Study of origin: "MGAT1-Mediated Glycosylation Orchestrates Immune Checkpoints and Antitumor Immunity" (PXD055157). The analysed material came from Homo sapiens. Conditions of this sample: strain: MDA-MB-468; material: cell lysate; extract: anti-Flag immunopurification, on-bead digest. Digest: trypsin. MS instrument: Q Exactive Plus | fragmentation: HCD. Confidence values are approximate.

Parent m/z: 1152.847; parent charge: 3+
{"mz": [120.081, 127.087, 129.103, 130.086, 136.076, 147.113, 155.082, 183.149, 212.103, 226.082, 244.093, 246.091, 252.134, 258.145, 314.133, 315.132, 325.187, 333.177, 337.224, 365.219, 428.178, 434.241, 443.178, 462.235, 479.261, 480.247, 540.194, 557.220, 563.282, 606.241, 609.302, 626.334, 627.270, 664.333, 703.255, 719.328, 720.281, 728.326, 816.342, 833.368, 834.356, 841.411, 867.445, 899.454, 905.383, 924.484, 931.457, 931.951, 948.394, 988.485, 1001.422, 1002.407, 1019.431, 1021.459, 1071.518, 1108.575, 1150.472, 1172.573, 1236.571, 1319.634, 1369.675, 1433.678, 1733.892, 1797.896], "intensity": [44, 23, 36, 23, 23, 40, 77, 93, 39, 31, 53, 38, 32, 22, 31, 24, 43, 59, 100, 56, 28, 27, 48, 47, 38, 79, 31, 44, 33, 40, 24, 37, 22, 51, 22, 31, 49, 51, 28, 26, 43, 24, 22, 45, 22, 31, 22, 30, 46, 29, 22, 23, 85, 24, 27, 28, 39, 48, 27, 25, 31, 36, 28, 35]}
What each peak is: [(147.113, "y1 +K"), (333.177, "y3 +GE"), (480.247, "y4 +F"), (728.326, "y6 +TM[Oxidation]"), (841.411, "y7 +L"), (988.485, "y8 +F"), (1236.571, "y10 +TM[Oxidation]"), (931.457, "y16²⁺"), (212.103, "b2 +NP"), (428.178, "b4 +TD"), (557.220, "b5 +E"), (720.281, "b6 +Y"), (833.368, "b7 +L"), (948.394, "b8 +D"), (1019.431, "b9 +A"), (1150.472, "b10 +M"), (129.103, "y1-H2O"), (130.086, "y1-NH3"), (258.145, "y2-H2O"), (462.235, "y4-H2O"), (563.282, "y5-CH4SO"), (664.333, "y6-CH4SO"), (924.484, "y8-CH4SO"), (1071.518, "y9-CH4SO"), (1172.573, "y10-CH4SO"), (1319.634, "y11-CH4SO"), (1433.678, "y12-CH4SO"), (1797.896, "y16-CH4SO"), (899.454, "y16-CH4SO²⁺"), (540.194, "b5-NH3"), (703.255, "b6-NH3"), (816.342, "b7-NH3"), (1001.422, "b9-H2O"), (1002.407, "b9-NH3"), (127.087, "int(PG-CO)"), (155.082, "int(PG)"), (226.082, "int(NE-H2O)"), (244.093, "int(NE)"), (246.091, "int(MN)"), (252.134, "int(PGP)"), (314.133, "int(PTD)"), (315.132, "int(NEA)"), (325.187, "int(PIN)"), (365.219, "int(PGPI)"), (443.178, "int(PTDE)"), (479.261, "int(PGPIN)"), (606.241, "int(PTDEY)"), (626.334, "int(PGPINF)"), (719.328, "int(PTDEYL)"), (120.081, "Imm-F"), (136.076, "Imm-Y"), (931.951, "y16²⁺+i")]
Candidate: NPTDEYLDAMMNEAPGPINFTM[Oxidation]FLTM[Oxidation]FGEK
Match probability: 0.99
Other possibilities: none in contention
Mods: oxidation on M22 and oxidation on M26
Calculated mass: 3455.5070 Da
Intensity explained: 81%
Cleavages seen: 16 of 29
Taxon: Homo sapiens
Observed mass: 3455.519 Da